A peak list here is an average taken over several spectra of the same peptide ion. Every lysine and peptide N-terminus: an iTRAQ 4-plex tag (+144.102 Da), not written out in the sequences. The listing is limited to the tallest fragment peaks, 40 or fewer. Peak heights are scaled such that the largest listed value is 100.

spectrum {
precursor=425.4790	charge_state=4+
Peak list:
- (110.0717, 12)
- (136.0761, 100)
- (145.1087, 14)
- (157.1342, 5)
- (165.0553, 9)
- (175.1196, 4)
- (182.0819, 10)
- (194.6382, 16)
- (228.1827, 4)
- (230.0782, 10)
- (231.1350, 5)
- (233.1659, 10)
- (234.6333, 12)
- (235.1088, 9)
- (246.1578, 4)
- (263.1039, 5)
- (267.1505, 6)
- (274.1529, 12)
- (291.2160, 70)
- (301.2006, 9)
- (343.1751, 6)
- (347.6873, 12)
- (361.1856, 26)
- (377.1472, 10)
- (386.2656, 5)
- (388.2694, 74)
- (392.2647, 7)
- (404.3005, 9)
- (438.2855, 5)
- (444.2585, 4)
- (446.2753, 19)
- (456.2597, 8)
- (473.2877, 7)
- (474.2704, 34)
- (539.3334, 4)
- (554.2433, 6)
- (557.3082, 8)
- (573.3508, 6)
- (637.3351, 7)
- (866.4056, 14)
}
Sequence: ESLYNDFIANPK - secure, 99%
Molecular formula: C72[13C]6H119N17[15N]2O23
Bonds covered: 8 of 11
Stretches of unproven order: N5-D6, F7-I8, A9-N10
Matched peaks: 136.0761 = Imm-Y | 388.2694 = y2 | 291.2160 = y1 | 474.2704 = b3 | 361.1856 = b2 | 446.2753 = a3 | 194.6382 = y2^2+ | 866.4056 = b6 | 145.1087 = intact tag | 274.1529 = b1 | 377.1472 = int NDF | 230.0782 = int ND | 235.1088 = int DF-CO | 456.2597 = b3-H2O | 637.3351 = b4 | 343.1751 = b2-H2O | 573.3508 = y4 | 263.1039 = int DF | 246.1578 = a1

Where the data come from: Derived from Plasmodium falciparum. Fragmented by HCD.